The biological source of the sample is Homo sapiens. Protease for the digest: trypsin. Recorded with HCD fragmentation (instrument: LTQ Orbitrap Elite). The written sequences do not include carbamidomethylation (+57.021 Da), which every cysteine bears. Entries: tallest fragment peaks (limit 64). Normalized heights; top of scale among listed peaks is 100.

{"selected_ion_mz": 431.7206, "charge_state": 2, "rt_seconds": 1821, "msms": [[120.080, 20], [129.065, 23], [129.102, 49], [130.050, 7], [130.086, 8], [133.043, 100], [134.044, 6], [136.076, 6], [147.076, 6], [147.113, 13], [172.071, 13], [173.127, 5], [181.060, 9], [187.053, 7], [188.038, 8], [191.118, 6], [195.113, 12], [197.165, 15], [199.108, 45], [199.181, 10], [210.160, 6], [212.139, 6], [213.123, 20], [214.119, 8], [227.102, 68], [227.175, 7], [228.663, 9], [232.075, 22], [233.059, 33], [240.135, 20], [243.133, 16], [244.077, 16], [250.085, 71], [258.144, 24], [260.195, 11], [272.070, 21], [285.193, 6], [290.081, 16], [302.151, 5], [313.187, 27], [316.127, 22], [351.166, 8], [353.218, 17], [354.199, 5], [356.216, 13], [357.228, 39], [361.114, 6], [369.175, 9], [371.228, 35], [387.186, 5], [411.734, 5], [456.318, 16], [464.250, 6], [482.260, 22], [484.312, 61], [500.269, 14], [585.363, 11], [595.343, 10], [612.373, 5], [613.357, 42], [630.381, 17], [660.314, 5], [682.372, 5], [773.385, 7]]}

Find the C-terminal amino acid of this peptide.
Alanine, written A.

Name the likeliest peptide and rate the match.
KELIECA, probability 98%

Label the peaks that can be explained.
250.085	y2
258.144	b2
371.228	b3
484.312	b4
613.357	b5
773.385	b6
232.075	y2-H2O
361.114	y3-H2O
240.135	b2-H2O
353.218	b3-H2O
354.199	b3-NH3
595.343	b5-H2O
456.318	a4
585.363	a5
356.216	int ELI
133.043	imm C(cam)
134.044	imm C(cam) 13C